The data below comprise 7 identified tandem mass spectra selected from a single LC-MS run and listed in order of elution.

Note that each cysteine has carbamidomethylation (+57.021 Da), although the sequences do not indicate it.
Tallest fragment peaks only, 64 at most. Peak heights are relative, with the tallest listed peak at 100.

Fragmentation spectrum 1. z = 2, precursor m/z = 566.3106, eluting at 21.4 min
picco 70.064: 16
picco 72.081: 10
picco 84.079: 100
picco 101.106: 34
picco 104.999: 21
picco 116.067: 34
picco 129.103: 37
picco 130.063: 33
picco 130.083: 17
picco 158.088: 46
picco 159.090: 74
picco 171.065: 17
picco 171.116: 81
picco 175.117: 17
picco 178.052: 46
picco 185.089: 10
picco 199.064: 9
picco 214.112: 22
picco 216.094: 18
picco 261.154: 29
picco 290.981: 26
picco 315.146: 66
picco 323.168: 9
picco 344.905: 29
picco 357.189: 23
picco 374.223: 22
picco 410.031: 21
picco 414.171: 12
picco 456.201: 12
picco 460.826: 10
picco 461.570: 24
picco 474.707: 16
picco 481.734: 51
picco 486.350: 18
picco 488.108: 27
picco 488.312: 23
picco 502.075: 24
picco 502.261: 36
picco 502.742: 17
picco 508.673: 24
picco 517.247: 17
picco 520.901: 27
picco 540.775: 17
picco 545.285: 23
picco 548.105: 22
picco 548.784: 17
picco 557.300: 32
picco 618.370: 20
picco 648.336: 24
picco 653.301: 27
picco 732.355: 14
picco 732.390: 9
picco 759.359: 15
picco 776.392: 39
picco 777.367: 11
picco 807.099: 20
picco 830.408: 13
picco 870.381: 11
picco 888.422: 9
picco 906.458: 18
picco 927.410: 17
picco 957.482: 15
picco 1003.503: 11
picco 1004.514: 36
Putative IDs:
1. KPSSDESLLR, probability 0.90
Mods: none
Chemical formula: C47H82N14O18
Assignments:
picco 70.064: 16 imm(P)
picco 72.081: 10 none
picco 84.079: 100 imm(K-NH3)
picco 101.106: 34 a1
picco 104.999: 21 none
picco 116.067: 34 none
picco 129.103: 37 none
picco 130.063: 33 none
picco 130.083: 17 none
picco 158.088: 46 none
picco 159.090: 74 none
picco 171.065: 17 none
picco 171.116: 81 none
picco 175.117: 17 y1
picco 178.052: 46 none
picco 185.089: 10 none
picco 199.064: 9 none
picco 214.112: 22 none
picco 216.094: 18 none
picco 261.154: 29 none
picco 290.981: 26 none
picco 315.146: 66 none
picco 323.168: 9 none
picco 344.905: 29 none
picco 357.189: 23 none
picco 374.223: 22 none
picco 410.031: 21 none
picco 414.171: 12 none
picco 456.201: 12 none
picco 460.826: 10 none
picco 461.570: 24 none
picco 474.707: 16 none
picco 481.734: 51 none
picco 486.350: 18 none
picco 488.108: 27 none
picco 488.312: 23 y4
picco 502.075: 24 none
picco 502.261: 36 y9++
picco 502.742: 17 none
picco 508.673: 24 none
picco 517.247: 17 none
picco 520.901: 27 none
picco 540.775: 17 none
picco 545.285: 23 none
picco 548.105: 22 none
picco 548.784: 17 none
picco 557.300: 32 prec-H2O++
picco 618.370: 20 none
picco 648.336: 24 none
picco 653.301: 27 none
picco 732.355: 14 none
picco 732.390: 9 y6
picco 759.359: 15 none
picco 776.392: 39 none
picco 777.367: 11 none
picco 807.099: 20 none
picco 830.408: 13 none
picco 870.381: 11 none
picco 888.422: 9 none
picco 906.458: 18 y8
picco 927.410: 17 none
picco 957.482: 15 b9
picco 1003.503: 11 y9
picco 1004.514: 36 none

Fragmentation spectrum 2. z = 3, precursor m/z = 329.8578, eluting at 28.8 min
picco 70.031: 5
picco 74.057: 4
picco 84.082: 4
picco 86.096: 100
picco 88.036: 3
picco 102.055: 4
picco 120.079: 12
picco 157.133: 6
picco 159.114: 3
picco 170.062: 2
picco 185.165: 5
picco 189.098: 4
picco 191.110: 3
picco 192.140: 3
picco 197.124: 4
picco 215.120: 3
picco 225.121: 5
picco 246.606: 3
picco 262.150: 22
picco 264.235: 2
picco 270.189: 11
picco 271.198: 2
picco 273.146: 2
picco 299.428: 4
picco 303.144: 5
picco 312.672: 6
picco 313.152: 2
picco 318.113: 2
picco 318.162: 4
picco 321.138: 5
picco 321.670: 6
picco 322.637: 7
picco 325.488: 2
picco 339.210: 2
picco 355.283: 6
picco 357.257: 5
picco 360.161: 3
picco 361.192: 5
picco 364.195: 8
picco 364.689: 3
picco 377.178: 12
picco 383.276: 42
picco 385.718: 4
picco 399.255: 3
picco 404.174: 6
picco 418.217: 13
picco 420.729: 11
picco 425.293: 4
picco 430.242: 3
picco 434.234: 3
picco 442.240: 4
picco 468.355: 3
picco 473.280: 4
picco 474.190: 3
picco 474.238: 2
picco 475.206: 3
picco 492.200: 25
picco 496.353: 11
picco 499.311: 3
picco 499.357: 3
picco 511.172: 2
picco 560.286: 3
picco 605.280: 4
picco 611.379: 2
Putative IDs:
1. RLLLDDSR, probability 0.98
Mods: none
Chemical formula: C41H74N14O14
Assignments:
picco 70.031: 5 none
picco 74.057: 4 none
picco 84.082: 4 none
picco 86.096: 100 imm(L/I)
picco 88.036: 3 none
picco 102.055: 4 none
picco 120.079: 12 none
picco 157.133: 6 none
picco 159.114: 3 none
picco 170.062: 2 none
picco 185.165: 5 none
picco 189.098: 4 none
picco 191.110: 3 none
picco 192.140: 3 b3++
picco 197.124: 4 none
picco 215.120: 3 none
picco 225.121: 5 none
picco 246.606: 3 y4++
picco 262.150: 22 y2
picco 264.235: 2 none
picco 270.189: 11 b2
picco 271.198: 2 none
picco 273.146: 2 none
picco 299.428: 4 none
picco 303.144: 5 y5++
picco 312.672: 6 none
picco 313.152: 2 none
picco 318.113: 2 none
picco 318.162: 4 none
picco 321.138: 5 none
picco 321.670: 6 none
picco 322.637: 7 none
picco 325.488: 2 none
picco 339.210: 2 none
picco 355.283: 6 a3
picco 357.257: 5 none
picco 360.161: 3 none
picco 361.192: 5 none
picco 364.195: 8 none
picco 364.689: 3 none
picco 377.178: 12 y3
picco 383.276: 42 b3
picco 385.718: 4 none
picco 399.255: 3 none
picco 404.174: 6 none
picco 418.217: 13 none
picco 420.729: 11 none
picco 425.293: 4 none
picco 430.242: 3 none
picco 434.234: 3 none
picco 442.240: 4 none
picco 468.355: 3 none
picco 473.280: 4 none
picco 474.190: 3 y4-H2O
picco 474.238: 2 none
picco 475.206: 3 none
picco 492.200: 25 y4
picco 496.353: 11 b4
picco 499.311: 3 none
picco 499.357: 3 none
picco 511.172: 2 none
picco 560.286: 3 none
picco 605.280: 4 y5
picco 611.379: 2 b5

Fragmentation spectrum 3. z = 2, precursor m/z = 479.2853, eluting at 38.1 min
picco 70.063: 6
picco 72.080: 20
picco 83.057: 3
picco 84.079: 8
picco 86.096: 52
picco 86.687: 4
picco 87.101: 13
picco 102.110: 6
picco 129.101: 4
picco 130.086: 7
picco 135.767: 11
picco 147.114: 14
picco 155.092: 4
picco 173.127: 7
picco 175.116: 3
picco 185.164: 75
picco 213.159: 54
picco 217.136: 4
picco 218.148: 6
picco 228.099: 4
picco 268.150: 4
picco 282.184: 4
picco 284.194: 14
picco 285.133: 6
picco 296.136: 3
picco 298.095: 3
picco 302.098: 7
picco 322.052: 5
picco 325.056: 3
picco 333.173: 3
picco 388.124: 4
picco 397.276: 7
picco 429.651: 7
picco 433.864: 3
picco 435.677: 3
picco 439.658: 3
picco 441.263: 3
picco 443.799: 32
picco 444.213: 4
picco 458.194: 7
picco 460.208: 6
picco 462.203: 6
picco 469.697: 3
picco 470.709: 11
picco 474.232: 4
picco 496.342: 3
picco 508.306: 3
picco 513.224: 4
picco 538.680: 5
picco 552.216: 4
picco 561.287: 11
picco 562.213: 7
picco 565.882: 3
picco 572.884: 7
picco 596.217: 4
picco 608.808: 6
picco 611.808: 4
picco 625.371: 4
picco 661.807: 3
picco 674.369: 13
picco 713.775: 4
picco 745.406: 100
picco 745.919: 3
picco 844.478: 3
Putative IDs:
1. LVALVEGEK, probability 0.99
Mods: none
Chemical formula: C43H76N10O14
Assignments:
picco 70.063: 6 none
picco 72.080: 20 imm(V)
picco 83.057: 3 none
picco 84.079: 8 imm(K-NH3)
picco 86.096: 52 imm(L/I)
picco 86.687: 4 none
picco 87.101: 13 none
picco 102.110: 6 none
picco 129.101: 4 y1-H2O
picco 130.086: 7 y1-NH3
picco 135.767: 11 none
picco 147.114: 14 y1
picco 155.092: 4 none
picco 173.127: 7 none
picco 175.116: 3 none
picco 185.164: 75 a2
picco 213.159: 54 b2
picco 217.136: 4 none
picco 218.148: 6 none
picco 228.099: 4 none
picco 268.150: 4 none
picco 282.184: 4 none
picco 284.194: 14 b3
picco 285.133: 6 none
picco 296.136: 3 none
picco 298.095: 3 none
picco 302.098: 7 none
picco 322.052: 5 none
picco 325.056: 3 none
picco 333.173: 3 y3
picco 388.124: 4 none
picco 397.276: 7 b4
picco 429.651: 7 none
picco 433.864: 3 none
picco 435.677: 3 none
picco 439.658: 3 none
picco 441.263: 3 none
picco 443.799: 32 none
picco 444.213: 4 y4-H2O
picco 458.194: 7 none
picco 460.208: 6 none
picco 462.203: 6 none
picco 469.697: 3 none
picco 470.709: 11 none
picco 474.232: 4 none
picco 496.342: 3 b5
picco 508.306: 3 none
picco 513.224: 4 none
picco 538.680: 5 none
picco 552.216: 4 none
picco 561.287: 11 y5
picco 562.213: 7 none
picco 565.882: 3 none
picco 572.884: 7 none
picco 596.217: 4 none
picco 608.808: 6 none
picco 611.808: 4 none
picco 625.371: 4 none
picco 661.807: 3 none
picco 674.369: 13 y6
picco 713.775: 4 none
picco 745.406: 100 y7
picco 745.919: 3 none
picco 844.478: 3 y8

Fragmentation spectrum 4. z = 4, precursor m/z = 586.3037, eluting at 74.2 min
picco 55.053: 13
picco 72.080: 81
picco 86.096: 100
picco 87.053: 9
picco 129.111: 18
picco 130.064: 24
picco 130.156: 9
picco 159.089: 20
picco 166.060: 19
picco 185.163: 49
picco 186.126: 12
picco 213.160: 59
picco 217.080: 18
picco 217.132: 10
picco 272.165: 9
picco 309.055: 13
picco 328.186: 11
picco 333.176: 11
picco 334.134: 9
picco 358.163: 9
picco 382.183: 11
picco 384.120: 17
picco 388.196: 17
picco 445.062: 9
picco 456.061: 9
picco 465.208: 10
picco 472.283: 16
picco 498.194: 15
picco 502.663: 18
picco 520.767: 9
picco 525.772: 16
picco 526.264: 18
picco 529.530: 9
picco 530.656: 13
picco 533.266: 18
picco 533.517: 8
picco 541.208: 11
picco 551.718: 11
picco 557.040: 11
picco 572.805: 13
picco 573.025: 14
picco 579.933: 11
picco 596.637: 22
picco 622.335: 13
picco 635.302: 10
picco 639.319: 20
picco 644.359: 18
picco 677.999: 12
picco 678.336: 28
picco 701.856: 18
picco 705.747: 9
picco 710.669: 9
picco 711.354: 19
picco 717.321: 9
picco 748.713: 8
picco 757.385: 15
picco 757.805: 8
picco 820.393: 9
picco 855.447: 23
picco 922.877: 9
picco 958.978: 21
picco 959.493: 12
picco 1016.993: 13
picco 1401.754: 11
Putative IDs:
1. VLVDESNLADFVGKPVFHAER, probability 0.90
Mods: none
Chemical formula: C106H164N28O32
Assignments:
picco 55.053: 13 none
picco 72.080: 81 imm(V)
picco 86.096: 100 imm(L/I)
picco 87.053: 9 none
picco 129.111: 18 none
picco 130.064: 24 none
picco 130.156: 9 none
picco 159.089: 20 none
picco 166.060: 19 none
picco 185.163: 49 a2
picco 186.126: 12 none
picco 213.160: 59 b2
picco 217.080: 18 none
picco 217.132: 10 none
picco 272.165: 9 none
picco 309.055: 13 none
picco 328.186: 11 int LVD
picco 333.176: 11 none
picco 334.134: 9 none
picco 358.163: 9 none
picco 382.183: 11 none
picco 384.120: 17 none
picco 388.196: 17 none
picco 445.062: 9 none
picco 456.061: 9 none
picco 465.208: 10 none
picco 472.283: 16 none
picco 498.194: 15 none
picco 502.663: 18 none
picco 520.767: 9 none
picco 525.772: 16 none
picco 526.264: 18 none
picco 529.530: 9 none
picco 530.656: 13 none
picco 533.266: 18 none
picco 533.517: 8 none
picco 541.208: 11 none
picco 551.718: 11 none
picco 557.040: 11 none
picco 572.805: 13 none
picco 573.025: 14 none
picco 579.933: 11 none
picco 596.637: 22 none
picco 622.335: 13 none
picco 635.302: 10 none
picco 639.319: 20 y17+++
picco 644.359: 18 none
picco 677.999: 12 none
picco 678.336: 28 none
picco 701.856: 18 none
picco 705.747: 9 none
picco 710.669: 9 none
picco 711.354: 19 none
picco 717.321: 9 none
picco 748.713: 8 none
picco 757.385: 15 b7
picco 757.805: 8 none
picco 820.393: 9 none
picco 855.447: 23 y7
picco 922.877: 9 none
picco 958.978: 21 none
picco 959.493: 12 none
picco 1016.993: 13 none
picco 1401.754: 11 y12

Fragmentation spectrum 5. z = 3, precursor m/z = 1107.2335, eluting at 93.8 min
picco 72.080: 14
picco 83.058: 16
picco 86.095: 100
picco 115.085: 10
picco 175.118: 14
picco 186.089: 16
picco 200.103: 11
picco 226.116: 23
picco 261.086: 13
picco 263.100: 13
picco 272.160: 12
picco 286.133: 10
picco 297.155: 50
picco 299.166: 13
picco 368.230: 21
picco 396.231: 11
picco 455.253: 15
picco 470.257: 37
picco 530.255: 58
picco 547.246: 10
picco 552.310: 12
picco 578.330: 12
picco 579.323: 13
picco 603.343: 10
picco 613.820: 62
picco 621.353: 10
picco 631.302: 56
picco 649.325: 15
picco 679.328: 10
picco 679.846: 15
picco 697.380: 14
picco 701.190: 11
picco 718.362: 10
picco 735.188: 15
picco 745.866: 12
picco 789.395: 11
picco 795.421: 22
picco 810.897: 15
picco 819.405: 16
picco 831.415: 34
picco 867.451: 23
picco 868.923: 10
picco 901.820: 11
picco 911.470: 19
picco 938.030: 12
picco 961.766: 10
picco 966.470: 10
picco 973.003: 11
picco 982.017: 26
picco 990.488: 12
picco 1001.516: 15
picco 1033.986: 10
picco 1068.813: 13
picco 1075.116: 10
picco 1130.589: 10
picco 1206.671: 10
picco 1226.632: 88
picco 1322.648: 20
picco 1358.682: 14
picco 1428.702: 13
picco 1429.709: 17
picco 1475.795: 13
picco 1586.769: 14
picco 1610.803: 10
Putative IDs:
1. LINEPVEGGEGNLLGQLSAAMPQAVTVTPEER, probability 0.90
Mods: none
Chemical formula: C142H235N39O50S
Assignments:
picco 72.080: 14 imm(V)
picco 83.058: 16 none
picco 86.095: 100 imm(L/I)
picco 115.085: 10 none
picco 175.118: 14 y1
picco 186.089: 16 none
picco 200.103: 11 int QA
picco 226.116: 23 int PQ
picco 261.086: 13 none
picco 263.100: 13 none
picco 272.160: 12 int LSA
picco 286.133: 10 none
picco 297.155: 50 int PQA
picco 299.166: 13 none
picco 368.230: 21 none
picco 396.231: 11 none
picco 455.253: 15 none
picco 470.257: 37 b4
picco 530.255: 58 y4
picco 547.246: 10 none
picco 552.310: 12 none
picco 578.330: 12 none
picco 579.323: 13 none
picco 603.343: 10 none
picco 613.820: 62 y11++
picco 621.353: 10 none
picco 631.302: 56 y5
picco 649.325: 15 none
picco 679.328: 10 none
picco 679.846: 15 none
picco 697.380: 14 none
picco 701.190: 11 none
picco 718.362: 10 none
picco 735.188: 15 none
picco 745.866: 12 none
picco 789.395: 11 none
picco 795.421: 22 b7
picco 810.897: 15 none
picco 819.405: 16 none
picco 831.415: 34 y7
picco 867.451: 23 none
picco 868.923: 10 none
picco 901.820: 11 none
picco 911.470: 19 none
picco 938.030: 12 none
picco 961.766: 10 none
picco 966.470: 10 none
picco 973.003: 11 none
picco 982.017: 26 none
picco 990.488: 12 none
picco 1001.516: 15 y9
picco 1033.986: 10 none
picco 1068.813: 13 none
picco 1075.116: 10 none
picco 1130.589: 10 none
picco 1206.671: 10 none
picco 1226.632: 88 y11
picco 1322.648: 20 b13
picco 1358.682: 14 none
picco 1428.702: 13 y13
picco 1429.709: 17 y13 isotope
picco 1475.795: 13 none
picco 1586.769: 14 y15
picco 1610.803: 10 none

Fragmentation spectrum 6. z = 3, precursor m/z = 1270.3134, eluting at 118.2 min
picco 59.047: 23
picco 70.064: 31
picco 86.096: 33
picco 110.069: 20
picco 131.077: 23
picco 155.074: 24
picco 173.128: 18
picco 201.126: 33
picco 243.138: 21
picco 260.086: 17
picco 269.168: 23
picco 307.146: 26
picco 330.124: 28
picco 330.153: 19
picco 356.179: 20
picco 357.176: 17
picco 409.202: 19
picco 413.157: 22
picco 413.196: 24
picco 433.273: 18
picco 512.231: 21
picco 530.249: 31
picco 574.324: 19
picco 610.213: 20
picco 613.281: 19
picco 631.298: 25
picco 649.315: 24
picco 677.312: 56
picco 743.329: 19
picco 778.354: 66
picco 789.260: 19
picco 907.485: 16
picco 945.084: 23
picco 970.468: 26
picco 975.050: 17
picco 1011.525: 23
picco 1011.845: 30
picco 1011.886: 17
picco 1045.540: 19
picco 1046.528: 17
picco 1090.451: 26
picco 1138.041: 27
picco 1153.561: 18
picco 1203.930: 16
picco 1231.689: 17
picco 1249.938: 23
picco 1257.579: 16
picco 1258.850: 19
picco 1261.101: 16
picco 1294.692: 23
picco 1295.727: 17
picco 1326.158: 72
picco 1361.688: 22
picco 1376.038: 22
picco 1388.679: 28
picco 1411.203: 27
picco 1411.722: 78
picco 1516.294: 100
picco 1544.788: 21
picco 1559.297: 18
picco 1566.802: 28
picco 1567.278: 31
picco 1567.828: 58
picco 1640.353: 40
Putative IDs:
1. SLEEAFTPIGISDWNSIFWIAHPGGPAILDQVEAK, probability 0.90
Mods: none
Chemical formula: C177H262N42O52
Assignments:
picco 59.047: 23 none
picco 70.064: 31 imm(P)
picco 86.096: 33 imm(L/I)
picco 110.069: 20 imm(H)
picco 131.077: 23 none
picco 155.074: 24 none
picco 173.128: 18 a2
picco 201.126: 33 b2
picco 243.138: 21 none
picco 260.086: 17 none
picco 269.168: 23 none
picco 307.146: 26 none
picco 330.124: 28 none
picco 330.153: 19 none
picco 356.179: 20 none
picco 357.176: 17 int LDQ
picco 409.202: 19 none
picco 413.157: 22 none
picco 413.196: 24 none
picco 433.273: 18 none
picco 512.231: 21 b5-H2O
picco 530.249: 31 b5
picco 574.324: 19 y5
picco 610.213: 20 none
picco 613.281: 19 none
picco 631.298: 25 none
picco 649.315: 24 none
picco 677.312: 56 b6
picco 743.329: 19 none
picco 778.354: 66 b7
picco 789.260: 19 none
picco 907.485: 16 none
picco 945.084: 23 none
picco 970.468: 26 none
picco 975.050: 17 none
picco 1011.525: 23 none
picco 1011.845: 30 none
picco 1011.886: 17 none
picco 1045.540: 19 b10
picco 1046.528: 17 none
picco 1090.451: 26 none
picco 1138.041: 27 none
picco 1153.561: 18 none
picco 1203.930: 16 none
picco 1231.689: 17 none
picco 1249.938: 23 none
picco 1257.579: 16 none
picco 1258.850: 19 none
picco 1261.101: 16 none
picco 1294.692: 23 y13
picco 1295.727: 17 none
picco 1326.158: 72 y24++
picco 1361.688: 22 none
picco 1376.038: 22 none
picco 1388.679: 28 none
picco 1411.203: 27 y26++
picco 1411.722: 78 none
picco 1516.294: 100 y28++
picco 1544.788: 21 none
picco 1559.297: 18 none
picco 1566.802: 28 y29++
picco 1567.278: 31 none
picco 1567.828: 58 none
picco 1640.353: 40 y30++

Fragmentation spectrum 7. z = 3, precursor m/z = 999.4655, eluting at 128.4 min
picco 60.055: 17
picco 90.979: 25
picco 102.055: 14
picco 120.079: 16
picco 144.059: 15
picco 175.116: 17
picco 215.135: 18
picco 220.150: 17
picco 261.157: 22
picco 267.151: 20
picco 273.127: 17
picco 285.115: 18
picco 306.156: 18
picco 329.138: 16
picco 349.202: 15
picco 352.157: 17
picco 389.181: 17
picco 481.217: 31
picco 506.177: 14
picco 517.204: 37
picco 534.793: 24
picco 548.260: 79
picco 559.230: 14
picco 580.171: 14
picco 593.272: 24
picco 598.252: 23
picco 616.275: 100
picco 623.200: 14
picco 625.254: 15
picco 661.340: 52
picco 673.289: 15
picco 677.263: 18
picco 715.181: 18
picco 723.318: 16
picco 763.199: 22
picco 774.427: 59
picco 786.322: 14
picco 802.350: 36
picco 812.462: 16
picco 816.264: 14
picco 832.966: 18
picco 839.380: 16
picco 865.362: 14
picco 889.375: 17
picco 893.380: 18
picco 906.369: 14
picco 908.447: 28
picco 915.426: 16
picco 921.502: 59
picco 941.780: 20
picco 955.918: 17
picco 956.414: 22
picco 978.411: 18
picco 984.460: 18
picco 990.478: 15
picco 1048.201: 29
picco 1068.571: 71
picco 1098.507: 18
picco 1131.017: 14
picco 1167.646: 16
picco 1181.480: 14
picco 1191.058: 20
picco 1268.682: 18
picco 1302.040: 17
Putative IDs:
1. DTWNVWSEYGNMSSATVFFILNQMR, probability 0.99
Mods: none
Chemical formula: C135H194N34O40S2
Assignments:
picco 60.055: 17 none
picco 90.979: 25 none
picco 102.055: 14 imm(E)
picco 120.079: 16 imm(F)
picco 144.059: 15 none
picco 175.116: 17 y1
picco 215.135: 18 none
picco 220.150: 17 none
picco 261.157: 22 int FI
picco 267.151: 20 none
picco 273.127: 17 none
picco 285.115: 18 none
picco 306.156: 18 y2
picco 329.138: 16 none
picco 349.202: 15 none
picco 352.157: 17 none
picco 389.181: 17 none
picco 481.217: 31 none
picco 506.177: 14 none
picco 517.204: 37 b4
picco 534.793: 24 y8++
picco 548.260: 79 y4
picco 559.230: 14 none
picco 580.171: 14 none
picco 593.272: 24 none
picco 598.252: 23 b5-H2O
picco 616.275: 100 b5
picco 623.200: 14 none
picco 625.254: 15 none
picco 661.340: 52 y5
picco 673.289: 15 none
picco 677.263: 18 none
picco 715.181: 18 none
picco 723.318: 16 none
picco 763.199: 22 none
picco 774.427: 59 y6
picco 786.322: 14 none
picco 802.350: 36 b6
picco 812.462: 16 none
picco 816.264: 14 none
picco 832.966: 18 none
picco 839.380: 16 none
picco 865.362: 14 none
picco 889.375: 17 b7
picco 893.380: 18 none
picco 906.369: 14 none
picco 908.447: 28 y16++
picco 915.426: 16 none
picco 921.502: 59 y7
picco 941.780: 20 none
picco 955.918: 17 none
picco 956.414: 22 none
picco 978.411: 18 none
picco 984.460: 18 none
picco 990.478: 15 none
picco 1048.201: 29 none
picco 1068.571: 71 y8
picco 1098.507: 18 none
picco 1131.017: 14 none
picco 1167.646: 16 y9
picco 1181.480: 14 b9
picco 1191.058: 20 y20++
picco 1268.682: 18 y10
picco 1302.040: 17 none

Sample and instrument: Species sampled: Morus alba. Sample conditions: material: suspension culture cells; extract: total protein, phenol extraction, tryptic digest; time: 48 h. Digested with trypsin. Instrument: 6550 iFunnel Q-TOF LC/MS, CID.